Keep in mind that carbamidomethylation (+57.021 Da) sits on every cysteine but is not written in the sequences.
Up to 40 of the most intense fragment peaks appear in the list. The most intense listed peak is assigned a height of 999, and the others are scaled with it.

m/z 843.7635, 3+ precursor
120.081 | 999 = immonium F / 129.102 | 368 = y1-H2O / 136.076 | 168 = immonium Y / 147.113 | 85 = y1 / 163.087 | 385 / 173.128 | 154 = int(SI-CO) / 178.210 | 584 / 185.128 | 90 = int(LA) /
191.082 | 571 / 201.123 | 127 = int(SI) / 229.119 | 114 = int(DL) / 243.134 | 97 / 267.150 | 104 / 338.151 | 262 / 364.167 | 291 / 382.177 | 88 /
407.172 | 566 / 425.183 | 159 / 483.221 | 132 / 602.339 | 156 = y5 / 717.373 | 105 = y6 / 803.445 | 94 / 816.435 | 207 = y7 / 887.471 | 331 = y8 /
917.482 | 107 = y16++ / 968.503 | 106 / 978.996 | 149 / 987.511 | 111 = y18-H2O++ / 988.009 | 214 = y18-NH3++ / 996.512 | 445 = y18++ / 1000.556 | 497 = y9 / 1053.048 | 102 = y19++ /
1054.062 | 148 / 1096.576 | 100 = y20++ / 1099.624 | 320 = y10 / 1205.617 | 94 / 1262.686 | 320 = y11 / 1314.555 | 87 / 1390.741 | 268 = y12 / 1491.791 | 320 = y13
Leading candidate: (ac)-FFSIGTNDLTQYVLAVDRGNQK with an M+1 precursor
Reliability: good
PTMs: acetylation on the N-terminus
Formula: C113H174N30O36
Calculated monoisotopic mass: 2527.2707 Da
Intensity explained: 59%
Backbone bonds with an ion: 14 of 21
Measured neutral mass: 2528.269 Da (M+1 peak)
Order taken from the database: F1-F2, G5-T6, N7-L9, R18-Q21

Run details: The origin of the sample is Borreliella burgdorferi. Recorded for this sample: run type: fraction series; strain: B31-5A4; extract: total proteome, high pH reversed-phase fractionation; fraction: fraction 12.